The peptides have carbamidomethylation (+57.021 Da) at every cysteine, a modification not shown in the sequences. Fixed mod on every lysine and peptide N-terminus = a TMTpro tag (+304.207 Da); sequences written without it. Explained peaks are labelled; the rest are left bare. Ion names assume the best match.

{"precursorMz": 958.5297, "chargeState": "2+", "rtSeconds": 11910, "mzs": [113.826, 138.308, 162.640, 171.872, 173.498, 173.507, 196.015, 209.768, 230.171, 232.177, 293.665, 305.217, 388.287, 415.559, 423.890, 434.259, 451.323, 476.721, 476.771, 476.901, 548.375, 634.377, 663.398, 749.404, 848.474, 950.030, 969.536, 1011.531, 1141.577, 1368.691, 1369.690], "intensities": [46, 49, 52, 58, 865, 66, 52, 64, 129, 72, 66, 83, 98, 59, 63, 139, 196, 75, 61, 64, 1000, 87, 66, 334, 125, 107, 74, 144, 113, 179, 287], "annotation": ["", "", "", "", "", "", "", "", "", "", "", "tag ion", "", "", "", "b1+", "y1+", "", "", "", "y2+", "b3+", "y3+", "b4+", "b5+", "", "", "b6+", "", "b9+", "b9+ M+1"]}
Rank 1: ESLDVYELDPK
P(correct): 99%
Modifications: only the fixed ones
Mass error: +0.7 ppm
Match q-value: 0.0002
Source protein: Acid ceramidase (Asah1, Q9WV54)
Protein positions: 299-309
Protein's organism: Mus musculus
Neutral mass: 1915.045 Da
Residues the ladder does not order: S2-L3, E7-L8

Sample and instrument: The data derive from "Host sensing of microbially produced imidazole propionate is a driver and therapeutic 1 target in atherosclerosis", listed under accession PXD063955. Sample source (organism): Mus musculus. The enzyme used for digestion was trypsin. Instrument: Orbitrap Fusion, HCD.